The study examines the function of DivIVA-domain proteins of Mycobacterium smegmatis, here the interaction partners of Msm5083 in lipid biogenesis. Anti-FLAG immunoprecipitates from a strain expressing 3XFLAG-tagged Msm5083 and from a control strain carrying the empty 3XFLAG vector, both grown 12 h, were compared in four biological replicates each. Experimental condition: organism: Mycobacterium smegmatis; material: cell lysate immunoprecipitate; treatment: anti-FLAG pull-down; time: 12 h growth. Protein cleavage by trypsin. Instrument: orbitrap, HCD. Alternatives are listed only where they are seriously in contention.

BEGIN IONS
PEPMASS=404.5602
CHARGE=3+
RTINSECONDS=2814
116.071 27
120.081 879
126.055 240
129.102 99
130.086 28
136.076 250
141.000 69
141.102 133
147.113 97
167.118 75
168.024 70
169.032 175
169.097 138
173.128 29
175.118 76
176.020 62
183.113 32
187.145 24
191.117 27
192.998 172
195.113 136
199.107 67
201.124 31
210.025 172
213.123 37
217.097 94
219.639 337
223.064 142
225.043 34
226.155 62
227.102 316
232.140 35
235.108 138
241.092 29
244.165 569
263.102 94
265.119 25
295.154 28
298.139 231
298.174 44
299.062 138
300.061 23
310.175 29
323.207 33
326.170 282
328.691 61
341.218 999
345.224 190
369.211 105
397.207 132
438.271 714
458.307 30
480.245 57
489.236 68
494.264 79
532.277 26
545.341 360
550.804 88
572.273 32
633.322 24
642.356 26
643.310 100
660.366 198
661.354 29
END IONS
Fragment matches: 147.113 -> y1; 244.165 -> y2; 341.218 -> y3; 438.271 -> y4; 219.639 -> y4²⁺; 169.097 -> b2; 298.139 -> b3; 397.207 -> b4; 129.102 -> y1-H2O; 130.086 -> y1-NH3; 226.155 -> y2-H2O; 323.207 -> y3-H2O; 643.310 -> b6-H2O; 141.102 -> a2; 369.211 -> a4; 167.118 -> int(PP-CO); 195.113 -> int(PP); 199.107 -> int(PQ[Deamidated]-CO); 227.102 -> int(PQ[Deamidated]); 265.119 -> int(YT); 326.170 -> int(PQ[Deamidated]V); 489.236 -> int(PQ[Deamidated]VY); 136.076 -> Y immonium
Putative peptide: APQ[Deamidated]VYTIPPPK (confidence 0.99)
Modified residues: deamidation on Q3
Elemental formula: C58H90N12O16
Theoretical neutral mass: 1210.6598 Da
Matched intensity: 55%
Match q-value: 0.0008
Measured neutral mass: 1210.659 Da
Residues whose order the peaks leave open: A1-P2, Y5-I7